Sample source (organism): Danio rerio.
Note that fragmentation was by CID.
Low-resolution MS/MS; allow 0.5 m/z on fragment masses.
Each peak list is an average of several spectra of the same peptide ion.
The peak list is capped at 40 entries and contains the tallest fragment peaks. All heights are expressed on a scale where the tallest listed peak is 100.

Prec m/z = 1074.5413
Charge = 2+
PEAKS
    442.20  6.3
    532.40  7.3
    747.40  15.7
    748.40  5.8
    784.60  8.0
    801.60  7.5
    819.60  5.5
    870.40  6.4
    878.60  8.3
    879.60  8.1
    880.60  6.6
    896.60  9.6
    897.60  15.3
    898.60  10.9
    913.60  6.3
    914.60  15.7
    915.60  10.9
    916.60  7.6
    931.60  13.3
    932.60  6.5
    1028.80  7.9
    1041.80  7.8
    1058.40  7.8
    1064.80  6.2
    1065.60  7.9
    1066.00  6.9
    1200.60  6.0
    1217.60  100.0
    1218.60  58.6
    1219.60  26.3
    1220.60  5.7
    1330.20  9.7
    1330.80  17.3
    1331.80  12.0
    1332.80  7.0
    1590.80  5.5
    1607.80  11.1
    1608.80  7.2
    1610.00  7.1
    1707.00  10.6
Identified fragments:
532.40 → y4
747.40 → y6
878.60 → y7
1217.60 → y10
1330.80 → y11
1607.80 → y13
1707.00 → y14
442.20 → b4
931.60 → b8
1028.80 → b9
1200.60 → y10-NH3
1590.80 → y13-NH3
801.60 → b7-NH3
913.60 → b8-H2O
914.60 → b8-NH3
1065.60 → precursor-H2O(2+)
748.40 → y6 13C
915.60 → b8-NH3 13C
932.60 → b8 13C
1218.60 → y10 13C
1331.80 → y11 13C
1608.80 → y13 13C
Best hit: TNLIVNYLPQNMSQDELR
Est. probability: 0.90
Formula: C92H150N26O31S
Bond coverage: 8 of 17
Residues the ladder does not order: T1-I4, N6-Y7, Q10-N11, S13-Q14, D15-R18